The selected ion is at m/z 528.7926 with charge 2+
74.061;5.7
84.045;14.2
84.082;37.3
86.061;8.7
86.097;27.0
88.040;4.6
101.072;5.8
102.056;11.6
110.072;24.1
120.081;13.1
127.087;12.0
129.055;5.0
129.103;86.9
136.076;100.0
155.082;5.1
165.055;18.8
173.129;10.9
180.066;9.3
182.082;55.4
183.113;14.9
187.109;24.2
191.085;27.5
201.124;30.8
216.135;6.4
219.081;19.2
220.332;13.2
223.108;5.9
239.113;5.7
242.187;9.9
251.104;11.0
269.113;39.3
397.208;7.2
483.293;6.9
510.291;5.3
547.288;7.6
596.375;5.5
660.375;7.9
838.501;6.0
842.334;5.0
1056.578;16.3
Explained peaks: y1 +Y (182.082) | y2 +S (269.113) | y3 +K (397.208) | y4 +L (510.291) | y7 +SKI (838.501) | b2 +M(+15.99)A (219.081) | b5 +SKI (547.288) | b6 +L (660.375) | y2-18 (251.104) | b2-64 (155.082) | b5-64 (483.293) | b6-64 (596.375) | a2 (191.085) | precursor (1056.578) | internal SK (216.135) | internal KI (242.187) | immonium K-17 (84.082) | immonium L/I (86.097) | immonium Y (136.076)
Assignment: M(+15.99)ASKILKSY (prob. 99%)
Calculated mass: 1055.5685 Da; Mass error: +2.0 ppm; Intensity explained: 55%; Protein match: Origin recognition complex subunit 6 (ORC6, Q9Y5N6); Protein's organism: Homo sapiens; Measured neutral mass: 1055.571 Da; Stretches of unproven order: M1-A2, S3-I5

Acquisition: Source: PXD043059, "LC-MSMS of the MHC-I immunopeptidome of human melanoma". Sample source (organism): Homo sapiens. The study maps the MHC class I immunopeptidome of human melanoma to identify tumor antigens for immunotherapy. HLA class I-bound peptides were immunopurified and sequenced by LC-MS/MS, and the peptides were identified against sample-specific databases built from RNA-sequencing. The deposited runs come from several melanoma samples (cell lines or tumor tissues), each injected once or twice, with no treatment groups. The sample: extract: MHC class I immunoprecipitated peptides. The analysis was done without digesting the sample with a protease. Instrument | orbitrap.